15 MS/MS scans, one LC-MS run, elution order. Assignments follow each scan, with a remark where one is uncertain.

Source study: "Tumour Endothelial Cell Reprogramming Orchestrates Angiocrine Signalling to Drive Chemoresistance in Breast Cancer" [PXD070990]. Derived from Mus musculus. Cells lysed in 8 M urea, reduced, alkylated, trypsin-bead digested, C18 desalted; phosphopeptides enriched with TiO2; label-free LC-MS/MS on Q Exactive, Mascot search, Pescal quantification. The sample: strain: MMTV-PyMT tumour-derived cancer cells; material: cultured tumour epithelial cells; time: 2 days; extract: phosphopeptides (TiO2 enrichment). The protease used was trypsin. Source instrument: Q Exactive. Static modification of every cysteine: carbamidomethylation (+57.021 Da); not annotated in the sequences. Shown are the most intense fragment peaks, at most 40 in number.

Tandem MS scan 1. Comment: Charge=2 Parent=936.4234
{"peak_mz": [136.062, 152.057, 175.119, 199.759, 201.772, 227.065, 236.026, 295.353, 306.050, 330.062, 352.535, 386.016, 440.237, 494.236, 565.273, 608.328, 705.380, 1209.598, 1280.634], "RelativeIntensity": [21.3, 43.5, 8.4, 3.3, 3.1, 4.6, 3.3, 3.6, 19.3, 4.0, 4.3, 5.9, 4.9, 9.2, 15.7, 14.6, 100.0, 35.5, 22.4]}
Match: AGGAS(+79.97)PAASSTTQPPAQHR 0.90
Fragment annotation:
y1	175.119
y3	440.237
b7-H3PO4	494.236
b8-H3PO4	565.273
y5	608.328
y6	705.380
y11	1209.598
y12	1280.634

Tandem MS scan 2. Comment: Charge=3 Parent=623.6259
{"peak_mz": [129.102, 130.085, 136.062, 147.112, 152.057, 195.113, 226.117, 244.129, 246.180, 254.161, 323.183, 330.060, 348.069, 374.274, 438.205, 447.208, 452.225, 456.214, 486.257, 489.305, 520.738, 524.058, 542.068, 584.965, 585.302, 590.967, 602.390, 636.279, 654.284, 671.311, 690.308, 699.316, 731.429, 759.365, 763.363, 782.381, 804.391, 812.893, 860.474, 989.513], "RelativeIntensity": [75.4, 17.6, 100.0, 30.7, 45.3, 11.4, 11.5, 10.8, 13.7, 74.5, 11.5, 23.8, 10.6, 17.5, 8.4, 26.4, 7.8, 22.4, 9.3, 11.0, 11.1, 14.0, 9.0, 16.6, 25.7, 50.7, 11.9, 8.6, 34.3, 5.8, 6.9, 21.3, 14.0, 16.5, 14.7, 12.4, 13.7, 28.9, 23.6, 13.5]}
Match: RPS(+79.97)ESDKEEELDKVK 0.85; RPSES(+79.97)DKEEELDKVK 0.10
Fragment annotation (best match):
y1-H2O	129.102
y1-NH3	130.085
y1	147.112
internal-DK	244.129
y2	246.180
b2	254.161
b3-H3PO4	323.183
y3	374.274
b4-H3PO4	452.225
b8-H3PO4²⁺	456.214
y8-H2O²⁺	486.257
y4	489.305
b9-H3PO4²⁺	520.738
parent-H3PO4³⁺	590.967
y5	602.390
b6-H3PO4	654.284
b12-H3PO4²⁺	699.316
y6	731.429
y13-H3PO4²⁺	759.365
b13-H3PO4²⁺	763.363
b7-H3PO4	782.381
b14-H3PO4²⁺	812.893
y7	860.474
y8	989.513

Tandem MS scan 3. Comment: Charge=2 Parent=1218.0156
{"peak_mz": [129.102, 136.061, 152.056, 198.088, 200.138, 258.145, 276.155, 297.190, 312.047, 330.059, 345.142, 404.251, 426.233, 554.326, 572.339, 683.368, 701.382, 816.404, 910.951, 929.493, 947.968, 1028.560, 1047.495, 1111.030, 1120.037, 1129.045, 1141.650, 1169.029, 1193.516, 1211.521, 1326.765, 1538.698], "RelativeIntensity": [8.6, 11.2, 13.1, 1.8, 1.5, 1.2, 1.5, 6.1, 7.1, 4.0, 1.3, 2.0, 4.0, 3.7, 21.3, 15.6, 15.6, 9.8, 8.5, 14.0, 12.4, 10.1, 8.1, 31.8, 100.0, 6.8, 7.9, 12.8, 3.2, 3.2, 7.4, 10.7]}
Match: GSAEGS(+79.97)S(+79.97)DEEGKLVIDEPAKEK 0.80; GS(+79.97)AEGSS(+79.97)DEEGKLVIDEPAKEK 0.05; anything else 0.15
Fragment annotation (best match):
y1-H2O	129.102
b3-H2O	198.088
y2-H2O	258.145
y2	276.155
internal-PAK	297.190
b4	345.142
y3	404.251
internal-EPAK	426.233
y5-H2O	554.326
y5	572.339
y6-H2O	683.368
y6	701.382
y7	816.404
y8	929.493
y9	1028.560
y10	1141.650
parent-H3PO4²⁺	1169.029
y12	1326.765

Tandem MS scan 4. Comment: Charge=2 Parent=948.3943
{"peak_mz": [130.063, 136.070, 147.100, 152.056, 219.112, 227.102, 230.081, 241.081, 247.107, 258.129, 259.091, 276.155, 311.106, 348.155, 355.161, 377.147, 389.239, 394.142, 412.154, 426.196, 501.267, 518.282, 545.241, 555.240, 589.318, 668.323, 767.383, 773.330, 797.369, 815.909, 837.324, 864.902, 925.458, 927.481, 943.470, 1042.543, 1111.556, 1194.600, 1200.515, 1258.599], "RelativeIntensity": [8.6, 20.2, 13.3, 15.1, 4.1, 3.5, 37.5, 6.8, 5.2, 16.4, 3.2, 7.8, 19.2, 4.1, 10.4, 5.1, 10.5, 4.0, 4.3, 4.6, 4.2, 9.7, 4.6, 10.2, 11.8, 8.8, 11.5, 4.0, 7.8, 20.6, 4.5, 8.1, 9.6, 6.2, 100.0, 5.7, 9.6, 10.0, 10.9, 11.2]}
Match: YM(+15.99)TQM(+15.99)S(+79.97)VPEQAELEK 0.99
Fragment annotation:
internal-PE	227.102
b2-CH4SO	247.107
y2	276.155
b2	311.106
b3-CH4SO	348.155
internal-PEQ	355.161
internal-M(+15.99)TQ	377.147
y3	389.239
b3-H2O	394.142
b3	412.154
internal-PEQA	426.196
y4	518.282
internal-PEQAE	555.240
y5	589.318
internal-PEQAEL	668.323
y8-H2O	925.458
y8	943.470
y9	1042.543
y10-H3PO4	1111.556
y11-H3PO4	1258.599

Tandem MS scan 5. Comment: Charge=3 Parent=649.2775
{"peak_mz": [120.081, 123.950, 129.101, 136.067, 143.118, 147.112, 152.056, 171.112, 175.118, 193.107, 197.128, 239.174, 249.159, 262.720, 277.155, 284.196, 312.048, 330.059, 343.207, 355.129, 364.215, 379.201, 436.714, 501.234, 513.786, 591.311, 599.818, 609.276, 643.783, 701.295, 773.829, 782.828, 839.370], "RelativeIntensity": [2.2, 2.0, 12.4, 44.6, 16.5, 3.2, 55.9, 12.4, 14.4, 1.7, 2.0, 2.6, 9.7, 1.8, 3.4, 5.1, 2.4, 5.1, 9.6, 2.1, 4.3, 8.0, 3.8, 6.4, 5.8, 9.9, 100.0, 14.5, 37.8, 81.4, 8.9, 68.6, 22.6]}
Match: GLLYDS(+79.97)SEEDEERPAR 0.90; GLLYDSS(+79.97)EEDEERPAR 0.05
Fragment annotation (best match):
a2	143.118
b2	171.112
y1	175.118
internal-LY-CO	249.159
internal-LY	277.155
b3	284.196
y3	343.207
y6²⁺	379.201
y7²⁺	436.714
y8²⁺	501.234
y10²⁺	609.276
y11-H3PO4²⁺	643.783
y12-H3PO4²⁺	701.295
y13-H3PO4²⁺	782.828
y14-H3PO4²⁺	839.370

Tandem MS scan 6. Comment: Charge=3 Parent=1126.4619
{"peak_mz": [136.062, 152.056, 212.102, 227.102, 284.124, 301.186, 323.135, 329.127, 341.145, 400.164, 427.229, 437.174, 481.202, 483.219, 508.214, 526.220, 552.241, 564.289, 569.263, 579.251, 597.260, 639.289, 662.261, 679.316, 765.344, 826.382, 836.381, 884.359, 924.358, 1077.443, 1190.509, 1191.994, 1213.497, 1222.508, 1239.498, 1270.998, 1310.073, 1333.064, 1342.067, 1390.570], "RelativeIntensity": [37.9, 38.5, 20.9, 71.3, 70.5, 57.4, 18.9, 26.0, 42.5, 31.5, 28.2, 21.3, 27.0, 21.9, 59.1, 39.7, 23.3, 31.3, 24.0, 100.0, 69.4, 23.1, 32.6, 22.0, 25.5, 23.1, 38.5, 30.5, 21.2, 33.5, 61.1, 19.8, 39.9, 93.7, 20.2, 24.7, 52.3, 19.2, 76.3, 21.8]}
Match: GGPEGGAAPAAPCAAGSGPADTEM(+15.99)EEVFDHGS(+79.97)PGK 0.90
Fragment annotation:
b3	212.102
internal-PE	227.102
internal-GPE	284.124
y3	301.186
b4-H2O	323.135
internal-APC	329.127
b4	341.145
internal-AAPC	400.164
y5-H3PO4	427.229
b6-H2O	437.174
internal-PEGGAA	483.219
b7-H2O	508.214
b7	526.220
y6-H3PO4	564.289
a8	569.263
b8-H2O	579.251
b8	597.260
y6	662.261
y7-H3PO4	679.316
b10	765.344
y8-H3PO4	826.382
b11	836.381
y8	924.358
y24-H3PO4²⁺	1222.508
y27-H3PO4²⁺	1342.067

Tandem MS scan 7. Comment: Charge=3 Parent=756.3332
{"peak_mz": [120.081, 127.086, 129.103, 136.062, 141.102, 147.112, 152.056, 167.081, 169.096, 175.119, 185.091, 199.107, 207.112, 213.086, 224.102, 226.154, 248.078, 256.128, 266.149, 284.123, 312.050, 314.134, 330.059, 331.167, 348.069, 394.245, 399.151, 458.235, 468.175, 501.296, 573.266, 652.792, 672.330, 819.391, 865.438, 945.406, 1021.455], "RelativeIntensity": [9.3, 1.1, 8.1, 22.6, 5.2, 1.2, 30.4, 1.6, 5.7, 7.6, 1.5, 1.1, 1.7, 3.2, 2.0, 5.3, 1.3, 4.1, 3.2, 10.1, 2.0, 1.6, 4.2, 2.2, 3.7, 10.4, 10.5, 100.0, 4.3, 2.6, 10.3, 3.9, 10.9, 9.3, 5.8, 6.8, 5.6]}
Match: KPS(+79.97)VPDTASPADDSFVDPGER 0.50; KPSVPDTAS(+79.97)PADDSFVDPGER 0.25; KPSVPDT(+79.97)ASPADDSFVDPGER 0.10
Fragment annotation (best match):
F immonium	120.081
internal-PA-CO	141.102
internal-SP-H2O	167.081
internal-PA	169.096
y1	175.119
internal-SP	185.091
internal-PD	213.086
b2	226.154
internal-ASP	256.128
internal-PAD	284.123
internal-PDT	314.134
b4-H3PO4	394.245
internal-PADD	399.151
y4	458.235
y5	573.266
y12²⁺	652.792
y6	672.330
y7	819.391
b9-H3PO4	865.438
b9-H2O	945.406
y9	1021.455

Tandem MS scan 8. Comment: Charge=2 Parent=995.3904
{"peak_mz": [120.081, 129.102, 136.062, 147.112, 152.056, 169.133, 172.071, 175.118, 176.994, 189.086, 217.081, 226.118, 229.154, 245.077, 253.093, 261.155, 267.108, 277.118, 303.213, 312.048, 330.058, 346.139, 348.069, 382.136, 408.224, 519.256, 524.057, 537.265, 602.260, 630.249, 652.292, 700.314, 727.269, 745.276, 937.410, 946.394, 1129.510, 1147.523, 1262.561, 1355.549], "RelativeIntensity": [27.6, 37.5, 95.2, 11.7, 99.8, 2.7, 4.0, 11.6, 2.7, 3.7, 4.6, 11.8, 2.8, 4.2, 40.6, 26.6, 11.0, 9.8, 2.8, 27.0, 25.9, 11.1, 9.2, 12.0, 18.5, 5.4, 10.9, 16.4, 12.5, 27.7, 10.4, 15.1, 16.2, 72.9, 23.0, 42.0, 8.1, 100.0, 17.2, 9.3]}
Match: DTFEHDPSES(+79.97)IDEFNK 0.50; DTFEHDPS(+79.97)ESIDEFNK 0.50
Fragment annotation (best match):
F immonium	120.081
y1-H2O	129.102
y1	147.112
a2	189.086
b2	217.081
internal-DE	245.077
internal-HD	253.093
y2	261.155
internal-EH	267.108
internal-FE	277.118
b3-H2O	346.139
internal-EHD	382.136
y3	408.224
y4-H2O	519.256
y4	537.265
b5	630.249
y5	652.292
y12-H3PO4²⁺	700.314
b6	745.276
parent-H3PO4²⁺	946.394
y10-H3PO4	1147.523

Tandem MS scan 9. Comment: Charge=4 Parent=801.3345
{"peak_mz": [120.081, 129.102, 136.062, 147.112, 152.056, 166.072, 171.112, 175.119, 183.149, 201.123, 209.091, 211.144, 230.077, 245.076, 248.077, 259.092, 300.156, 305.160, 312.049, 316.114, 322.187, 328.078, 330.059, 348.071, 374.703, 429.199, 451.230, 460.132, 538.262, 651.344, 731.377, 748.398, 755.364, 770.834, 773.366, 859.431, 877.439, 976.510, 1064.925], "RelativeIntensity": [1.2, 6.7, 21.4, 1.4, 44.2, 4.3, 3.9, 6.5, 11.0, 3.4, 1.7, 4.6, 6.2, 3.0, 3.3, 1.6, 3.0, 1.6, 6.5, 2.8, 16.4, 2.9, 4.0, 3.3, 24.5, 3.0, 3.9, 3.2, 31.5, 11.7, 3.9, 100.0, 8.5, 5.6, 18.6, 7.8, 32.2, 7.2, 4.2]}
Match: LGEESKEPLS(+79.97)DEDEEDNDDVEPISEFR 0.95; LGEES(+79.97)KEPLSDEDEEDNDDVEPISEFR 0.05
Fragment annotation (best match):
F immonium	120.081
b2	171.112
y1	175.119
internal-PL-CO	183.149
internal-IS	201.123
internal-PL	211.144
internal-DN	230.077
internal-DE	245.076
internal-EE	259.092
b3	300.156
y2-NH3	305.160
internal-GEE	316.114
y2	322.187
y6²⁺	374.703
b4	429.199
y3	451.230
internal-DNDD	460.132
y4	538.262
y5	651.344
y6-NH3	731.377
y6	748.398
b7-H2O	755.364
b14-H3PO4²⁺	770.834
b7	773.366
y7-H2O	859.431
y7	877.439
y8	976.510
b19-H3PO4²⁺	1064.925

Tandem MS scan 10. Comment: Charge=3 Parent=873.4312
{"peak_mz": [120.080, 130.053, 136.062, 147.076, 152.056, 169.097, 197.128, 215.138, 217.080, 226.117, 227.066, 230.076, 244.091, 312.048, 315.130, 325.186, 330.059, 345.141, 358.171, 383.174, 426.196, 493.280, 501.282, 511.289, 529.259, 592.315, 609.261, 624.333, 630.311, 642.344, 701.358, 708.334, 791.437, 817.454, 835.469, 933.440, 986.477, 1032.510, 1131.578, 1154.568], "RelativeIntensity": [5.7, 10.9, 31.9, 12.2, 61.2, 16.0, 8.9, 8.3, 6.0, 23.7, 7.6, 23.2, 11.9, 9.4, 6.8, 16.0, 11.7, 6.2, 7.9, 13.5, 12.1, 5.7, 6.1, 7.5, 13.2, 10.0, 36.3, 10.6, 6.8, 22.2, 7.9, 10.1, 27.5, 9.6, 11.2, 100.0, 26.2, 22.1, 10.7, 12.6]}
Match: LTQADISEQPAMTTVVPQVPTS(+79.97)PK 0.80; LTQADISEQPAMTTVVPQVPT(+79.97)SPK 0.10
Fragment annotation (best match):
internal-PA	169.097
b2-H2O	197.128
b2	215.138
internal-SE	217.080
internal-QP	226.117
internal-QAD	315.130
b3-H2O	325.186
internal-SEQ	345.141
internal-EQPA	426.196
y5-H3PO4	511.289
b5	529.259
y5	609.261
b6-H2O	624.333
b6	642.344
y6	708.334
y8-H3PO4	835.469
y8	933.440
b9	986.477
y9	1032.510
y10	1131.578
b11	1154.568

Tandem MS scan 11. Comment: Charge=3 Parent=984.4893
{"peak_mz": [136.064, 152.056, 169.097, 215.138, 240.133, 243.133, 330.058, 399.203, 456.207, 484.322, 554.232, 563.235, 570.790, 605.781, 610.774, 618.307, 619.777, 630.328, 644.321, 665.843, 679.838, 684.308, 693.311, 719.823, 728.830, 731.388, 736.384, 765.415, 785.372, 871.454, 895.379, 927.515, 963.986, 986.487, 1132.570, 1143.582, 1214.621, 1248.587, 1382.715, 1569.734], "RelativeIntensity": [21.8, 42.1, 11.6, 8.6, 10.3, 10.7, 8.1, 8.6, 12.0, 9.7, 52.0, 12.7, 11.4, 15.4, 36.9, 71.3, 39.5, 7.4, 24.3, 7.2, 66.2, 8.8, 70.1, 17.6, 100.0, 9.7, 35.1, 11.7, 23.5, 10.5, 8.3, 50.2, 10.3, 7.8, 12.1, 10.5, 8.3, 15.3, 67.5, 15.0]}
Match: RRGSGS(+79.97)VDETLFALPAASEPVIPSSAEK 0.45; RRGS(+79.97)GSVDETLFALPAASEPVIPSSAEK 0.40
Fragment annotation (best match):
internal-PA	169.097
internal-TL	215.138
internal-PAA	240.133
b8-H3PO4²⁺	399.203
internal-PAASE	456.207
b10-H2O²⁺	554.232
b10²⁺	563.235
b11-H3PO4²⁺	570.790
b11-H2O²⁺	610.774
y6	618.307
b11²⁺	619.777
b12-H3PO4²⁺	644.321
b13-H3PO4²⁺	679.838
b12-H2O²⁺	684.308
b12²⁺	693.311
b13-H2O²⁺	719.823
b13²⁺	728.830
y7	731.388
b14-H3PO4²⁺	736.384
b14²⁺	785.372
b8	895.379
y9	927.515
b19-H3PO4²⁺	963.986
y11	1143.582
y12	1214.621
y14	1382.715
b14	1569.734

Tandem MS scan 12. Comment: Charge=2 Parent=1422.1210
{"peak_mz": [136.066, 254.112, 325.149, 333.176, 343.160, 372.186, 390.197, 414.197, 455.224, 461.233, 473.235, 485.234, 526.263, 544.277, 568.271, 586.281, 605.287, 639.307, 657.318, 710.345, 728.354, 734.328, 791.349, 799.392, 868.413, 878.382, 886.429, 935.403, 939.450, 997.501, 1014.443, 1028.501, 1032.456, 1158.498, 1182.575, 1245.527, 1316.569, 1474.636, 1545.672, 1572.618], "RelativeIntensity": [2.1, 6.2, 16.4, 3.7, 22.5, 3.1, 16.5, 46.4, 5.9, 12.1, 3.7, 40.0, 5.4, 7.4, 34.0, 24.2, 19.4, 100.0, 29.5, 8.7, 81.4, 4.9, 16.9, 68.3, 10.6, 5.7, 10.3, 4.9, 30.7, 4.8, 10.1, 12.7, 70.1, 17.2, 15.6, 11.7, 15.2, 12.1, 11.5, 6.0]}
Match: (+42.01)-AASAAATAAASAATAASAASGS(+79.97)PGSGEGSAGGEK 0.95
Fragment annotation:
b3-H2O	254.112
b4-H2O	325.149
y3	333.176
b4	343.160
y4-H2O	372.186
y4	390.197
b5	414.197
y5	461.233
b6	485.234
b7-H2O	568.271
b7	586.281
y7	605.287
b8-H2O	639.307
b8	657.318
b9-H2O	710.345
b9	728.354
y8	734.328
y9	791.349
b10	799.392
b11-H2O	868.413
y10	878.382
b11	886.429
y11	935.403
b12-H2O	939.450
y12-H2O	1014.443
b13	1028.501
y12	1032.456
y14-H3PO4	1158.498
b15-H2O	1182.575
y15-H3PO4	1245.527
y16-H3PO4	1316.569
y18-H3PO4	1474.636
y19-H3PO4	1545.672
y18	1572.618

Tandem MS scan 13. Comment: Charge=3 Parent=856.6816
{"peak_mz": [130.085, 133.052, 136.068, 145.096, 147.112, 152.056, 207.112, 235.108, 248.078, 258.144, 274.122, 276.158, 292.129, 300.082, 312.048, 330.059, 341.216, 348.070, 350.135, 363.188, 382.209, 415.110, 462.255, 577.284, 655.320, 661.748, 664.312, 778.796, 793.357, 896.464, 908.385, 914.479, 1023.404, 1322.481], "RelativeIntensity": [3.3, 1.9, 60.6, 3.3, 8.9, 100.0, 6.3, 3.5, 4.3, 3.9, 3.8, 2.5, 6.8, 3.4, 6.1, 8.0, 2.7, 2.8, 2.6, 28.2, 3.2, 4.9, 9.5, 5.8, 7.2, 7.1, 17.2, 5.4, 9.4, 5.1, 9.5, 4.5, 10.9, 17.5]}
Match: ATGGLCLLGAYADS(+79.97)DDDESDVSEK 0.90
Fragment annotation:
y1-NH3	130.085
a2	145.096
y1	147.112
internal-AY-CO	207.112
internal-AY	235.108
y2-H2O	258.144
internal-LC	274.122
y2	276.158
internal-GAY	292.129
internal-YAD	350.135
y3	363.188
b5-H2O	382.209
y4	462.255
y5	577.284
b7-H2O	655.320
y12-H3PO4²⁺	661.748
y6	664.312
y14-H3PO4²⁺	778.796
y7	793.357
b10-H2O	896.464
y8	908.385
b10	914.479
y9	1023.404
y12-H3PO4	1322.481

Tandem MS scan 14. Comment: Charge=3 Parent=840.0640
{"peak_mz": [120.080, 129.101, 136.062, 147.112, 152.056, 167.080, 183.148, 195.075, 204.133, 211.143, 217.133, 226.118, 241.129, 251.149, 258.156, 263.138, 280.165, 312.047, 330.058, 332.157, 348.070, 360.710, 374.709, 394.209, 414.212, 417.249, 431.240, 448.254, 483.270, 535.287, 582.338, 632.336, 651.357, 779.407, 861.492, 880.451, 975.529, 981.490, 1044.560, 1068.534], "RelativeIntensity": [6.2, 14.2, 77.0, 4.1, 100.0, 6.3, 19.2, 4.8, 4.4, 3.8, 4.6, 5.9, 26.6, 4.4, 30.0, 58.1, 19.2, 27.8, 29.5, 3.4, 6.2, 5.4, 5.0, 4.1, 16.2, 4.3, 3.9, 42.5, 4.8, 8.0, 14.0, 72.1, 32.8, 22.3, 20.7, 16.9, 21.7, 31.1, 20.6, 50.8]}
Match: TRPGAVS(+79.97)PLNS(+79.97)PLSTTFPSPFGK 0.99
Fragment annotation:
F immonium	120.080
y1-H2O	129.101
y1	147.112
internal-PL-CO	183.148
y2	204.133
internal-PL	211.143
internal-PGA	226.118
b2-NH3	241.129
b2	258.156
internal-FPS	332.157
b8-H3PO4²⁺	374.709
y4	448.254
b5	483.270
y5	535.287
b6	582.338
y6	632.336
b7-H3PO4	651.357
y7	779.407
b9-H3PO4	861.492
y8	880.451
b10-H3PO4	975.529
y9	981.490
y10	1068.534

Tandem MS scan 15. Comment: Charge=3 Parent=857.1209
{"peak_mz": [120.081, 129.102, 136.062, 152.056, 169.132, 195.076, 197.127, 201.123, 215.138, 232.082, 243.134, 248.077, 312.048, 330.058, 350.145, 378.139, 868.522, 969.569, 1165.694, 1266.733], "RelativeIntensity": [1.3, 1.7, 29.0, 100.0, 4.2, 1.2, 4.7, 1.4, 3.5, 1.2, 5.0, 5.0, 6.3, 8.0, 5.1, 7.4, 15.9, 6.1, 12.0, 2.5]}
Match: ELILSSEPS(+79.97)PAVTPVTPTTLIAPR 0.40; ELILS(+79.97)SEPSPAVTPVTPTTLIAPR 0.10; ELILSS(+79.97)EPSPAVTPVTPTTLIAPR 0.10; anything else 0.40
Fragment annotation (best match):
a2	215.138
b2	243.134
y8	868.522
y9	969.569
y11	1165.694
y12	1266.733